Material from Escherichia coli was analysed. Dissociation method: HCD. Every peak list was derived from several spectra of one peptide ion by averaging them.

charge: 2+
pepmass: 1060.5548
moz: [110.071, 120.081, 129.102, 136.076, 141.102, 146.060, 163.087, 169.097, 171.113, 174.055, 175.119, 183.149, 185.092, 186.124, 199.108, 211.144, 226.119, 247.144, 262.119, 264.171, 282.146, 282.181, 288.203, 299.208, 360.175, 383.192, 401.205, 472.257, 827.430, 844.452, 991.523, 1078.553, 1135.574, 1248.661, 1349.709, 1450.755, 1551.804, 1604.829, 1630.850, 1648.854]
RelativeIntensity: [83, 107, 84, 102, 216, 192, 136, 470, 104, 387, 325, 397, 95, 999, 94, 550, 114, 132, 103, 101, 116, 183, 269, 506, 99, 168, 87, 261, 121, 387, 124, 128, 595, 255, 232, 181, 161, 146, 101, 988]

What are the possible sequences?
LPAW(+3.99)PTTTIGSFPQTTEIR
Match probability: 99%

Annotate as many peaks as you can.
  1648.854 y15
  1135.574 y10
  211.144 b2
  169.097 internal PA
  183.149 a2
  844.452 y7
  175.119 y1
  288.203 y2
  472.257 b4
  1248.661 y11
  1349.709 y12
  141.102 internal PA-CO
  282.181 b3
  1450.755 y13
  1551.804 y14
  1078.553 y9
  991.523 y8
  827.430 y7-NH3
  226.119 internal PQ
  120.081 imm(F)
  171.113 internal IG
  262.119 internal AW(+3.99)
  1630.850 y15-H2O
  264.171 b3-H2O
  199.108 internal PT
  401.205 internal PTTT

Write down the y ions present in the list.
y1, y2, y7, y8, y9, y10, y11, y12, y13, y14 and y15.

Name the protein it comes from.
5-methyltetrahydropteroyltriglutamate--homocysteine methyltransferase (metE, P25665), residues 423 to 441.

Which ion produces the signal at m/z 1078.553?
For m/z 1078.553, the assignment is y9: the last 9 residues (SFPQTTEIR), charge 1+.